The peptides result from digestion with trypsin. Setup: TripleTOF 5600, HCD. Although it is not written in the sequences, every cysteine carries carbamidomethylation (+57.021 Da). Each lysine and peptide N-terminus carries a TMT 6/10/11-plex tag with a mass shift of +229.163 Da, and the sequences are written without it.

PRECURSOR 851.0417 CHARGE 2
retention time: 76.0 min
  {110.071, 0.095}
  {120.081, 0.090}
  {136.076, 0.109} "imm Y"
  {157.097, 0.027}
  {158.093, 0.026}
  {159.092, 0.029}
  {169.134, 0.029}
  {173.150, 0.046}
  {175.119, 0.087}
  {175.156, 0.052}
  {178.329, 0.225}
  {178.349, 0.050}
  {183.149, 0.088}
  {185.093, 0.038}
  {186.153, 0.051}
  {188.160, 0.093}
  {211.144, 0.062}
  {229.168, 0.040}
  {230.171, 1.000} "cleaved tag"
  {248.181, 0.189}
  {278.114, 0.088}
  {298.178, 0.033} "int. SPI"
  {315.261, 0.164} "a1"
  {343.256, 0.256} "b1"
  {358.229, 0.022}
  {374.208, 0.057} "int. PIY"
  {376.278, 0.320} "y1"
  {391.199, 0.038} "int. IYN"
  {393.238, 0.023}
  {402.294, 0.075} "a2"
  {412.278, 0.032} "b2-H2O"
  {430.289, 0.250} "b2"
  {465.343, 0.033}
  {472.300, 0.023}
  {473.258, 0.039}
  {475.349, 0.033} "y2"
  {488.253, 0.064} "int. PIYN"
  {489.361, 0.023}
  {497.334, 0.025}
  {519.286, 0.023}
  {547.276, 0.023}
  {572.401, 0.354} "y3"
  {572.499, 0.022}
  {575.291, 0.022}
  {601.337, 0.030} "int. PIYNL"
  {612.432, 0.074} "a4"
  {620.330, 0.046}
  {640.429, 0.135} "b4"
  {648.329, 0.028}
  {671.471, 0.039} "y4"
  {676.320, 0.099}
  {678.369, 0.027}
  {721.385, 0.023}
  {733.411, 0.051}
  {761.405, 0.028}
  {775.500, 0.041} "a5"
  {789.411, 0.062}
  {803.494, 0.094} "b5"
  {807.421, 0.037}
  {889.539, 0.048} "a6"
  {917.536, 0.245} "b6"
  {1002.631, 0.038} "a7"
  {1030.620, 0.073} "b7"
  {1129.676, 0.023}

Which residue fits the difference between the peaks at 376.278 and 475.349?
A difference of 99.071 is observed; it matches valine (V), residue mass 99.068.

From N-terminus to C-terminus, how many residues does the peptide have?
Its length is 11 residues.

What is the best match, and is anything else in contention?
LSPIYNLVPVK - 99%

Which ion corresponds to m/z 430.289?
m/z 430.289 is assigned as b2, that is, the first 2 residues (LS), charge 1+.